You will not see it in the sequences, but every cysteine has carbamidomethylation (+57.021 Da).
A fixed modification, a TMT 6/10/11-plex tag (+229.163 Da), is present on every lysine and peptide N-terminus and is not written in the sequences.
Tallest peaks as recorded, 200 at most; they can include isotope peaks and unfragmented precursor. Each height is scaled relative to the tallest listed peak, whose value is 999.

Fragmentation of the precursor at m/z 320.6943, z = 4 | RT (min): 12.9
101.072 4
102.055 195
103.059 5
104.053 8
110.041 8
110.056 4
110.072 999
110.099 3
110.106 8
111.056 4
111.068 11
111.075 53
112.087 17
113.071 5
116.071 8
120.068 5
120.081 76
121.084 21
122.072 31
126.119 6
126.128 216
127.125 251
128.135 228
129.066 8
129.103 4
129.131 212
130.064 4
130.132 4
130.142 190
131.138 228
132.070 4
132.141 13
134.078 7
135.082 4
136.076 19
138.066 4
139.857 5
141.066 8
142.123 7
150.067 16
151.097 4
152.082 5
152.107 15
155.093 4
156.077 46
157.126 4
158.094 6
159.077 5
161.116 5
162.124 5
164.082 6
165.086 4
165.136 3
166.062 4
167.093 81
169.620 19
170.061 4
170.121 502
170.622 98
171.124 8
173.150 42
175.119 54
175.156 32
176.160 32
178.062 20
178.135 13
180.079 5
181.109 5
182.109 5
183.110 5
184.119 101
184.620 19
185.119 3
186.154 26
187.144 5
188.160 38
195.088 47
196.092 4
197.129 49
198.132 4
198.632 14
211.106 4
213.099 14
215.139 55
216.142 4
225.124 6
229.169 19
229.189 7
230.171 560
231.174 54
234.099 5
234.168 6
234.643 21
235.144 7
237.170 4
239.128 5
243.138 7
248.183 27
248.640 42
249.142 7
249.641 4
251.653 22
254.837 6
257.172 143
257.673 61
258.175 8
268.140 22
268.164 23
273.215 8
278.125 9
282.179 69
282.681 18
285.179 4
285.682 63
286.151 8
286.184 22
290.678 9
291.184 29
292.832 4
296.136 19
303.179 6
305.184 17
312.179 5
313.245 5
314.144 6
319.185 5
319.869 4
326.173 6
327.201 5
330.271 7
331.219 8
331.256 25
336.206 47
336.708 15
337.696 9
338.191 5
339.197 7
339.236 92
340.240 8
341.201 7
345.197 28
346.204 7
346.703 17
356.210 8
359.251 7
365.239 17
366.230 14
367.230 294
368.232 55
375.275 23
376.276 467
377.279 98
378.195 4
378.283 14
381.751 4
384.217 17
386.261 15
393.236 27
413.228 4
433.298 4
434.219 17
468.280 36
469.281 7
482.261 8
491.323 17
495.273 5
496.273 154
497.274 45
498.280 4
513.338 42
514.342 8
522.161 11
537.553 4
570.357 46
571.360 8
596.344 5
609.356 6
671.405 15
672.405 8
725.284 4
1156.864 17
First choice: HELTGHK
Confidence: almost certain
Modifications: only the fixed ones
Monoisotopic mass: 1278.7450 Da
Explained intensity: 72%
Bonds covered: 6 of 6
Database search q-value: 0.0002
Protein match: 5'-AMP-activated protein kinase catalytic subunit alpha-1 (PRKAA1, Q13131)
Residues: 46-52
Protein's organism: Homo sapiens
Precursor neutral mass: 1278.748 Da
Fragment annotation:
110.07: immonium H
230.17: cleaved tag
376.28: y1
367.23: b1
127.13: tag reporter
131.14: tag reporter
128.14: tag reporter
126.13: tag reporter
129.13: tag reporter
102.06: immonium E
130.14: tag reporter
496.27: b2
257.17: y2++
184.12: b1++
377.28: y1 iso1
339.24: a1
167.09: int GH-CO
285.68: y3++
257.67: y2++ iso1
215.14: int LT
368.23: b1 iso1
231.17: cleaved tag iso1
197.13: int LT-H2O
195.09: int GH
336.21: y4++
570.36: y3
497.27: b2 iso1
248.64: b2++
513.34: y2
468.28: a2
286.18: y3++ iso1
296.14: int TGH
184.62: b1++ iso1
346.70: b4-H2O++
384.22: b5++
305.18: b3++
671.41: y4
336.71: y4++ iso1
378.28: y1 iso2
132.14: tag reporter iso1
278.13: int TGH-H2O
514.34: y2 iso1
571.36: y3 iso1
672.41: y4 iso1
141.07: int TG-H2O
258.18: y2++ iso2
340.24: a1 iso1
249.14: b2++ iso1
469.28: a2 iso1
359.25: y1-NH3
609.36: b3
126.12: tag reporter
159.08: int TG
187.14: int LT-CO
327.20: y4-H2O++
103.06: immonium E iso1
130.13: tag reporter
498.28: b2 iso2
216.14: int LT iso1
196.09: int GH iso1
198.13: int LT-H2O iso1
249.64: b2++ iso2

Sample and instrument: Material from Homo sapiens was analysed. Experimental condition: run type: fraction series; material: synovial tissue; mixed groups: rheumatoid arthritis pools and osteoarthritis pools; extract: high pH reversed-phase peptide fraction. Digestion protease: trypsin. Fragment spectra were generated by HCD and measured on Q Exactive.